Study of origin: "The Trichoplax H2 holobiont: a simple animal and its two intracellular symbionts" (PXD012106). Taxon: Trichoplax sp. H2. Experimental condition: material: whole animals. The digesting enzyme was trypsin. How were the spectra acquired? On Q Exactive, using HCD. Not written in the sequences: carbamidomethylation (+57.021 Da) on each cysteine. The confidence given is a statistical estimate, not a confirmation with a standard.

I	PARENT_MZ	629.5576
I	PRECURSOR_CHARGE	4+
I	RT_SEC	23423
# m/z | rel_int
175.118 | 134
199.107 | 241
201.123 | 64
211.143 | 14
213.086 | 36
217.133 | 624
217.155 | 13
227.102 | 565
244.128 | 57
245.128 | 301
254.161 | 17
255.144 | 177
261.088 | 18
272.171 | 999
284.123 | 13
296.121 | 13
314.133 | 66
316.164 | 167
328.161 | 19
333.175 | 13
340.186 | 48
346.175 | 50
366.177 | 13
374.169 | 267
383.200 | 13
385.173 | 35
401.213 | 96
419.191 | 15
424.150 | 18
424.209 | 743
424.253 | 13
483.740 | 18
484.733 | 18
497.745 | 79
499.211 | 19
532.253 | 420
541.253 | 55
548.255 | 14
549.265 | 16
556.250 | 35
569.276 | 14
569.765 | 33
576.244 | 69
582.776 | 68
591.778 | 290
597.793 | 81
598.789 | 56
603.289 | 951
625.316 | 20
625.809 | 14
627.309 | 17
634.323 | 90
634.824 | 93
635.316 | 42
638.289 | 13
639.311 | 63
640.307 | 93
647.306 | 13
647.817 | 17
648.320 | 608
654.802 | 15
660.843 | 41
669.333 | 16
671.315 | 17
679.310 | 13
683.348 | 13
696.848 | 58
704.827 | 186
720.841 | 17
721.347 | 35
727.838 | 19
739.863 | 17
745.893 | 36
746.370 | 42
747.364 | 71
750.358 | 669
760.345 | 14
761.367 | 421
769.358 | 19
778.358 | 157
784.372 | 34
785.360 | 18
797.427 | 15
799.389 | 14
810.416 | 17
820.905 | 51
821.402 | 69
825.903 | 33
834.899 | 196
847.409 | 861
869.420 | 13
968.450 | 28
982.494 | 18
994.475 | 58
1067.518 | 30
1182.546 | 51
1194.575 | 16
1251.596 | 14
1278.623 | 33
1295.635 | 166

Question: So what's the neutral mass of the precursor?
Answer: 2514.201 Da, where the mass equals 4 times (m/z − 1.00728).

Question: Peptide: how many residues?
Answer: 22 amino acid residues.

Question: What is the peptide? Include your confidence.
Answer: TPDANKHGFVDIPEFPFAMEPR
Reliability: very strong, 99%
Lower-ranked matches: none

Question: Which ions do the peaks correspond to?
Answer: y1 (175.12), y2 (272.17), y3 (401.21), y4 (532.25), y5 (603.29), y6 (750.36), y7 (847.41), y7(2+) (424.21), y8 (994.48), y8(2+) (497.75), b2 (199.11), b3 (314.13), b4 (385.17), b5 (499.21), b6 (627.31), b9 (968.45), b9(2+) (484.73), b10 (1067.52), b11 (1182.55), b11(2+) (591.78), b12 (1295.64), b12(2+) (648.32), b13(2+) (696.85), b14(2+) (761.37), b15(2+) (834.90), y2-H2O (254.16), y2-NH3 (255.14), y3-H2O (383.20), b3-H2O (296.12), b7-NH3(2+) (374.17), b11-H2O(2+) (582.78), b12-H2O(2+) (639.31), b15-H2O(2+) (825.90), internal IP (211.14), internal PD (213.09), internal FP-CO (217.13), internal PE (227.10), internal FP (245.13), internal ME (261.09), internal PDA (284.12), internal PFA (316.16), internal IPE (340.19), internal GFVD (419.19), internal PFAME (576.24)

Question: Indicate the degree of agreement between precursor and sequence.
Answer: From the calculated m/z, 629.5573, an error of +0.4 ppm follows.

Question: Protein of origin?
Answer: Hcy-binding domain-containing protein (TRIADDRAFT_63717, B3RR63, Trichoplax adhaerens), residues 243 to 264.

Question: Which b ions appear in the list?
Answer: b2, b3, b4, b5, b6, b9, b10, b11, b12, b13, b14 and b15.

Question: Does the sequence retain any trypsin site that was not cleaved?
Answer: 1 altogether: after K6.